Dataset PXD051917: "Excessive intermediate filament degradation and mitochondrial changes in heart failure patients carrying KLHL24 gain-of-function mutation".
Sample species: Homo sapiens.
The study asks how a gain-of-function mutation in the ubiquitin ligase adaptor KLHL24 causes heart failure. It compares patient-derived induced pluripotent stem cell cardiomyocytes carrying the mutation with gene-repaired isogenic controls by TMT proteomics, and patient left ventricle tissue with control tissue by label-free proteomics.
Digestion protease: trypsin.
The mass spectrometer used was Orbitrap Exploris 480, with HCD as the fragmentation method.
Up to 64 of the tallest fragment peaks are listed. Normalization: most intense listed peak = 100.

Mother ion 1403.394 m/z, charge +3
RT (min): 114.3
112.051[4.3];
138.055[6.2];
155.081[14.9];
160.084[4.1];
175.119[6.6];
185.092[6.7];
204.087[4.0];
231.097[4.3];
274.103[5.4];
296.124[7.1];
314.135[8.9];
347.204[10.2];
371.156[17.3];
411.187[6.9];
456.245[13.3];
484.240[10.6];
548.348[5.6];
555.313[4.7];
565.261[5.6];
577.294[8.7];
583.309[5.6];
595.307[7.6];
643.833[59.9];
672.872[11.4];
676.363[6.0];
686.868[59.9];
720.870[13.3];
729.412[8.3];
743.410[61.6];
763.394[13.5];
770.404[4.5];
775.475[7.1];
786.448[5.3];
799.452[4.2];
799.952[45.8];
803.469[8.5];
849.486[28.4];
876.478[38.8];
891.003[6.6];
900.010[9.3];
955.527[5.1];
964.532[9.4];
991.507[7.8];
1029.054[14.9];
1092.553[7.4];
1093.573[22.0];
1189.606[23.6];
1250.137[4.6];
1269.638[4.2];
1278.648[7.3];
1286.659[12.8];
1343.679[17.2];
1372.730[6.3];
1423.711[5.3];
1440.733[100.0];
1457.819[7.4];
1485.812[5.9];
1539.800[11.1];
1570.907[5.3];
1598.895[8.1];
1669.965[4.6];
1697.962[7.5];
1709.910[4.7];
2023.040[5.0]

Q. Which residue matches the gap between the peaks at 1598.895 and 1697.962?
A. The match is valine (V): gap 99.067, residue mass 99.068.

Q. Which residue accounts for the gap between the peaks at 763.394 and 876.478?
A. The interval measures 113.084 and matches leucine or isoleucine (L/I), residue mass 113.084.

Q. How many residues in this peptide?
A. It has 37 residues.

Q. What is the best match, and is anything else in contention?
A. {"(+304.21)-SRPSAPWTGQIIVTEEEPSEGIVPGPPTDLSVTEATR": "secure"}

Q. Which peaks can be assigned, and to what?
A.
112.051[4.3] [none];
138.055[6.2] [none];
155.081[14.9] [internal PG];
160.084[4.1] [none];
175.119[6.6] [y1];
185.092[6.7] [internal PS];
204.087[4.0] [none];
231.097[4.3] [internal TE];
274.103[5.4] [internal SEG];
296.124[7.1] [internal EPS-H2O];
314.135[8.9] [internal EPS];
347.204[10.2] [y3];
371.156[17.3] [internal PSEG];
411.187[6.9] [internal PPTD];
456.245[13.3] [none];
484.240[10.6] [internal PSEGI];
548.348[5.6] [b2];
555.313[4.7] [none];
565.261[5.6] [internal PGPPTD];
577.294[8.7] [y5];
583.309[5.6] [internal PSEGIV];
595.307[7.6] [y11 2+];
643.833[59.9] [y12 2+];
672.872[11.4] [none];
676.363[6.0] [y6];
686.868[59.9] [b10 2+];
720.870[13.3] [y14 2+];
729.412[8.3] [none];
743.410[61.6] [b11 2+];
763.394[13.5] [y7];
770.404[4.5] [y15 2+];
775.475[7.1] [a5];
786.448[5.3] [b5-NH3];
799.452[4.2] [none];
799.952[45.8] [b12 2+];
803.469[8.5] [b5];
849.486[28.4] [b13 2+];
876.478[38.8] [y8];
891.003[6.6] [b14-H2O 2+];
900.010[9.3] [b14 2+];
955.527[5.1] [b15-H2O 2+];
964.532[9.4] [b15 2+];
991.507[7.8] [y9];
1029.054[14.9] [b16 2+];
1092.553[7.4] [y10];
1093.573[22.0] [b17 2+];
1189.606[23.6] [y11];
1250.137[4.6] [b20 2+];
1269.638[4.2] [y12-NH3];
1278.648[7.3] [b21 2+];
1286.659[12.8] [y12];
1343.679[17.2] [y13];
1372.730[6.3] [b10];
1423.711[5.3] [y14-NH3];
1440.733[100.0] [y14];
1457.819[7.4] [a11];
1485.812[5.9] [b11];
1539.800[11.1] [y15];
1570.907[5.3] [a12];
1598.895[8.1] [b12];
1669.965[4.6] [a13];
1697.962[7.5] [b13];
1709.910[4.7] [y17];
2023.040[5.0] [y20]

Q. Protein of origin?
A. Myomesin-1 (MYOM1, P52179), residues 615 to 651.

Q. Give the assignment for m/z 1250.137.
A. The ion observed at m/z 1250.137 is b20 2+. It represents the first 20 residues (SRPSAPWTGQIIVTEEEPSE), charge 2+.

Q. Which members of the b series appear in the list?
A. b2, b5, b10, b11, b12, b13, b14, b15, b16, b17, b20 and b21.